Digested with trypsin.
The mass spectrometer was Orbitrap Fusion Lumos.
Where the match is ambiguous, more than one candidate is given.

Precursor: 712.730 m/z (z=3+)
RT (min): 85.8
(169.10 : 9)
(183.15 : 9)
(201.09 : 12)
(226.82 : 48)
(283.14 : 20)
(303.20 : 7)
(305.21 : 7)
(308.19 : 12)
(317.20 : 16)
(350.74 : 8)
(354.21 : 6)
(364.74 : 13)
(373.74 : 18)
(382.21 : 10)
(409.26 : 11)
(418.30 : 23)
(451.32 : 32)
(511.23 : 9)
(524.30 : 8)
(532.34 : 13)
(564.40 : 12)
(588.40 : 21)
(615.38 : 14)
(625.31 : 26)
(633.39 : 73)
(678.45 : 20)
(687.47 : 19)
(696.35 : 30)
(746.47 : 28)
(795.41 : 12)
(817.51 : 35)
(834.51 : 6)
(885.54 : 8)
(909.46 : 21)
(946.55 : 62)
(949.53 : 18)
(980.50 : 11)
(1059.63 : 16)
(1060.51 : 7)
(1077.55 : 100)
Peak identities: 625.31 y4; 696.35 y5; 795.41 y6; 909.46 y7; 980.50 y8; 1077.55 y9; 418.30 b1; 532.34 b2; 633.39 b3; 746.47 b4; 817.51 b5; 946.55 b6; 1059.63 b7; 511.23 y3-NH3; 1060.51 y9-NH3; 615.38 b3-H2O; 169.10 PA internal; 201.09 AE internal; 283.14 PAN internal; 382.21 PANV internal; 305.21 tag ion
Assignment: (+304.21)-INTLAELPANVAPW(+3.99)YR
How sure: 85%
Mods: a TMTpro tag on the N-terminus and oxidation to kynurenine on W14
Formula: C92[13C]7H155N23[15N]2O27
Calculated monoisotopic mass: 2135.1700 Da
Matched intensity: 65%
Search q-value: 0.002
Protein's organism: Bdellovibrio bacteriovorus
Order not fixed by the main ion series: P13-R16